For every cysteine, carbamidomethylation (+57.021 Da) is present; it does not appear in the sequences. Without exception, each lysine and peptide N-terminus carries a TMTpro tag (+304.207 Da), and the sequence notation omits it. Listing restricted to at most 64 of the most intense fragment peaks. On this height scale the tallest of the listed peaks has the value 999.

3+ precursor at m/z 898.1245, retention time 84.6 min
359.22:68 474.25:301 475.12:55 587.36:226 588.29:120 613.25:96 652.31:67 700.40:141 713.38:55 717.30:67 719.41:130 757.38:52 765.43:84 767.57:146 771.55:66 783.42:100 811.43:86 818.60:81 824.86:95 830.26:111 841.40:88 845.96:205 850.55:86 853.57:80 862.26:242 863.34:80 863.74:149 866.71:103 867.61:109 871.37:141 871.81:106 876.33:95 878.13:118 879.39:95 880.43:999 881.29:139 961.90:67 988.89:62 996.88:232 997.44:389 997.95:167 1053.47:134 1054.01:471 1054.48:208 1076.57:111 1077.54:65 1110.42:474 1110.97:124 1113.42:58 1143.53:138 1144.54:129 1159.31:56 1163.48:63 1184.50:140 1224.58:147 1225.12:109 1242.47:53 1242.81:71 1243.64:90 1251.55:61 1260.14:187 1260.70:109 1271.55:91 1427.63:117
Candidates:
1. SIDVNNESGTEVDEQAILDIAR | 90%
Monoisotopic mass: 2691.3524 Da
Matched intensity: 30%
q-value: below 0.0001
From protein: Endoribonuclease YbeY (ybeY, A0A291Q863)
Location: 2-23
Species: Streptomyces formicae
Residues whose order the peaks leave open: S1-V4, N5-E7, G9-E11, D13-Q15, I20-R22
Fragment matches: {"359.22": "y3+", "474.25": "y4+", "475.12": "y4+ iso1", "587.36": "y5+", "700.40": "y6+", "719.41": "b4+", "765.43": "y14++", "771.55": "y7+", "961.90": "b15++", "997.44": "b16++", "1053.47": "b17++", "1076.57": "b7+", "1077.54": "b7+ iso1", "1110.42": "b18++", "1143.53": "y10+", "1163.48": "b8+", "1224.58": "b20++ or y11-H2O+", "1242.81": "y11+"}

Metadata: Species: Streptomyces formicae. Experimental condition: material: whole-cell biomass; medium: SFM agar; time: 5 days growth. Enzyme: trypsin. Spectra were recorded on Orbitrap Eclipse using CID fragmentation. Expect fragment mass errors of up to 0.5 m/z.